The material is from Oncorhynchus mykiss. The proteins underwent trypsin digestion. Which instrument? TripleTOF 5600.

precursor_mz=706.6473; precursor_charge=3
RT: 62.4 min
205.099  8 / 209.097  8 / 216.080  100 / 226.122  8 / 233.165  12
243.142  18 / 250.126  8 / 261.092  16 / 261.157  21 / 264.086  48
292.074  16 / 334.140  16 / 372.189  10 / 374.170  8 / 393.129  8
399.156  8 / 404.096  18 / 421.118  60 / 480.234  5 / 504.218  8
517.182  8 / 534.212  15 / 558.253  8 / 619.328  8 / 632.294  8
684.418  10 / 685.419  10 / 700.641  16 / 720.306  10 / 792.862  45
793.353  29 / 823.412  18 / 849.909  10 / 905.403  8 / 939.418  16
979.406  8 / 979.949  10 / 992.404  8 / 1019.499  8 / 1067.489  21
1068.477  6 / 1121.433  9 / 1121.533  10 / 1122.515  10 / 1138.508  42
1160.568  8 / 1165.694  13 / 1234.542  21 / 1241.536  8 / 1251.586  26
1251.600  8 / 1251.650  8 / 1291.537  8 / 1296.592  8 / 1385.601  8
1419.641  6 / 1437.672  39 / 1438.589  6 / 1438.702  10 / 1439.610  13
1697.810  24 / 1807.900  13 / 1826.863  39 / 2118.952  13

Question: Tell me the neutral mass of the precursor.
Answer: Taking the proton mass 1.00728 off the m/z and then multiplying by 3 gives 2116.920 Da.

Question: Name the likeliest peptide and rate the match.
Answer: C[+57.0215]MELFGELAEDRENYNK (prob. 99%)

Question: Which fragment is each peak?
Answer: b3 (421.118); a2 (264.086); y13²⁺ (792.862); y9 (1138.508); y15 (1826.863); y12 (1437.672); y14 (1697.810); y8 (1067.489); y2 (261.157); y6 (823.412); b2 (292.074); int(ME) (261.092); int(FGE) (334.140); p-H2O³⁺ (700.641); b4 (534.212); y10 (1251.600); int(FG) (205.099); a3 (393.129); y15-NH3²⁺ (905.403); y12-H2O (1419.641)